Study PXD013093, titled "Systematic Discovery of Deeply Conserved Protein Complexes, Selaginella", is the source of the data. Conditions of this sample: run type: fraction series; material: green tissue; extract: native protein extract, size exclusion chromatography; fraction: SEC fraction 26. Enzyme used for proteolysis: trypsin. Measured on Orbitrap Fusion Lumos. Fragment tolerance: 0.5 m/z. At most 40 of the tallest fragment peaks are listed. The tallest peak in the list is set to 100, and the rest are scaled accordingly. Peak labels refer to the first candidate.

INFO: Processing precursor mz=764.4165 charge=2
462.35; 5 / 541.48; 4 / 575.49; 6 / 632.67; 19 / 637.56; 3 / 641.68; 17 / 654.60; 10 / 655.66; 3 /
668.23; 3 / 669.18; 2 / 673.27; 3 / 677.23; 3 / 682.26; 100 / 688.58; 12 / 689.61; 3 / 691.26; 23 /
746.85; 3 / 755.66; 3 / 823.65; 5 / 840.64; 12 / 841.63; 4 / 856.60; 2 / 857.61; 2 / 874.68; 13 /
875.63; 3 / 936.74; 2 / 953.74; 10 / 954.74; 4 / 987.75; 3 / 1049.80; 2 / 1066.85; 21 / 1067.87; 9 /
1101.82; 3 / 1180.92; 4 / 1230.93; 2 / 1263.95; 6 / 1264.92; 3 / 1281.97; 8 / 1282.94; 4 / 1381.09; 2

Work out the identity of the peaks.
462.35: y4, 575.49: y5 +L, 688.58: y6 +L, 874.68: y8 +GE, 987.75: y9 +I, 1101.82: y10 +N, 1230.93: y11 +E, 541.48: b5, 654.60: b6 +I, 840.64: b8 +GE, 953.74: b9 +L, 1066.85: b10 +L, 1180.92: b11 +N, 1281.97: b12 +T, 1381.09: b13 +V, 856.60: y8-H2O, 857.61: y8-NH3, 637.56: b6-NH3, 823.65: b8-NH3, 936.74: b9-NH3, 1049.80: b10-NH3, 1263.95: b12-H2O, 755.66: parent-H2O^2, 655.66: b6 13C, 689.61: y6 13C, 841.63: b8 13C, 875.63: y8 13C, 954.74: b9 13C, 1067.87: b10 13C, 1282.94: b12 13C

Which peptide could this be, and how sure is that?
IAIENIGELLNTVE [0.99]

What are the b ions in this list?
b5, b6, b8, b9, b10, b11, b12 and b13.

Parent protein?
Fumarylacetoacetase-like C-terminal domain-containing protein (SELMODRAFT_176092, D8S1E2), residues 279 to 292 (other genes whose proteins hold it: 1).